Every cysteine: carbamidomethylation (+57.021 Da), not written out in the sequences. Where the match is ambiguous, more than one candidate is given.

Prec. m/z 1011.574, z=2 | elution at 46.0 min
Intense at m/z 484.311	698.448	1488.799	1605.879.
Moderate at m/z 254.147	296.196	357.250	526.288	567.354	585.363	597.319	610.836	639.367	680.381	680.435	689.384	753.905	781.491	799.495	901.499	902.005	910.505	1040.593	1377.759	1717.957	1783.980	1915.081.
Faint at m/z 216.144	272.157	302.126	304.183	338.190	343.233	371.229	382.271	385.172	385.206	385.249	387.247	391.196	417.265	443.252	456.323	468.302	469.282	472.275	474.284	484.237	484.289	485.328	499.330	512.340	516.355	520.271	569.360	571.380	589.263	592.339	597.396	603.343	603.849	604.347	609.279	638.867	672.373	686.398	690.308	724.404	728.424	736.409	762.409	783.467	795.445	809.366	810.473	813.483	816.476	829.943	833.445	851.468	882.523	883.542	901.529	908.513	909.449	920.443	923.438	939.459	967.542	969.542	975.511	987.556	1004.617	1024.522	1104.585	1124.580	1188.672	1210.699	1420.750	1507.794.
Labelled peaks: 254.15 -> b(3)-H2O | 272.16 -> b(3) | 304.18 -> y(3) | 357.25 -> a(4) | 371.23 -> internal TGLV | 385.25 -> b(4) | 391.20 -> internal AFAT | 417.27 -> y(4) | 443.25 -> internal TEVL | 484.31 -> b(5) | 567.35 -> b(6)-H2O | 585.36 -> b(6) | 680.44 -> b(7)-H2O | 698.45 -> b(7) | 728.42 -> y(7)-H2O | 781.49 -> b(8)-H2O | 799.50 -> b(8) | 882.52 -> b(9)-H2O | 969.54 -> b(10)-H2O | 987.56 -> b(10) | 1040.59 -> b(11)-H2O | 1104.59 -> y(11)-H2O | 1377.76 -> b(14) | 1488.80 -> b(15)-H2O | 1605.88 -> b(16) | 1915.08 -> b(19)-H2O
Possible sequences:
  LTGLVTLTTSAFATEVLTLA - 99%
Modifications: none
Chemical formula: C92H156N20O30
Explained intensity: 47%
Bonds covered: 10 of 19
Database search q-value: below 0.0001
Source protein: S-layer protein (rsaA, P35828)
Species: Caulobacter vibrioides
Observed mass: 2021.133 Da

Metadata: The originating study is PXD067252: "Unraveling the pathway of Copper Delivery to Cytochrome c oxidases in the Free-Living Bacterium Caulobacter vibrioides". The sample was prepared from Caulobacter vibrioides NA1000. Sample details: strain: NA1000; material: whole cells. Digestion enzyme: trypsin. Recorded on timsTOF Pro.